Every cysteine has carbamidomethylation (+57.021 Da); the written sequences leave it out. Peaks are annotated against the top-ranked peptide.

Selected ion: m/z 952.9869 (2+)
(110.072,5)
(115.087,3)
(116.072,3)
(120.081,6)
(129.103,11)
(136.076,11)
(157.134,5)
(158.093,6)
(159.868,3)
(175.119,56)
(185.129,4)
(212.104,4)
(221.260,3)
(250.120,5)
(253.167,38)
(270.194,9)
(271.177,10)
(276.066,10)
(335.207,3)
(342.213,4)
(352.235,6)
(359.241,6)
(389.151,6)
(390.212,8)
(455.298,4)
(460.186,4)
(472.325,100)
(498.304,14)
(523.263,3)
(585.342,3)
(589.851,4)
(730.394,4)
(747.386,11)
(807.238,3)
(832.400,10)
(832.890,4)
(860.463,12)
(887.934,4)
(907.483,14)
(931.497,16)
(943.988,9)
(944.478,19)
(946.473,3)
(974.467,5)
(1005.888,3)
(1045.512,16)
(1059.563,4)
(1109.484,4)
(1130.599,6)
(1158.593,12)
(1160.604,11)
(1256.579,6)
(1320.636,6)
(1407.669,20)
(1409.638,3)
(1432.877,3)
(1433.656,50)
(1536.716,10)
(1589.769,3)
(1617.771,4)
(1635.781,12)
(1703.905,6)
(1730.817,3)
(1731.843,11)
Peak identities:
ion	m/z
y_4	472.33
y_1	175.12
b_12	1433.66
b_2-NH3	253.17
y_12	1407.67
precursor-NH3++	944.48
b_9	1045.51
y_8	931.50
b_4	498.30
b_10	1158.59
y_14	1635.78
y_7	860.46
y_6	747.39
y_10	1160.60
y_2-NH3	271.18
CD internal	276.07
y_13	1536.72
b_2	270.19
precursor-H2O++	943.99
b_3-NH3	352.24
y_1-NH3	158.09
y_11	1320.64
y_3	359.24
ICD internal	389.15
a_10	1130.60
AI-CO internal	157.13
b_8	974.47
b_14	1617.77
y_4-NH3	455.30
AI internal	185.13
AICD internal	460.19
y_9	1059.56
y_15-NH3++	887.93
y_3-NH3	342.21
a_14	1589.77
b_9++	523.26
b_5	585.34
a_8	946.47
Candidates, best first: {"LRVESCTQAICDLALR": "almost certain, 99%"}
Precursor mass error: -0.8 ppm; From protein: Proteasome subunit alpha type (pca-5, Q7S903); Location: 107-122; Taxon: Neurospora crassa; Neutral mass: 1903.959 Da; Stretches of unproven order: L1-R2, C11-D12

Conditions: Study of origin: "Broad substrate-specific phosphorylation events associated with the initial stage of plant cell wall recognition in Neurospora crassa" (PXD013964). Sample from Neurospora crassa. Experimental condition: strain: FGSC 2489; genotype: wild type; medium: Vogel's salts, pre-grown on 2% sucrose; treatment: D-galacturonic acid + L-rhamnose; dose: 1 mM each; time: 2 minute. The digest was prepared with trypsin. Spectra were acquired on Q Exactive.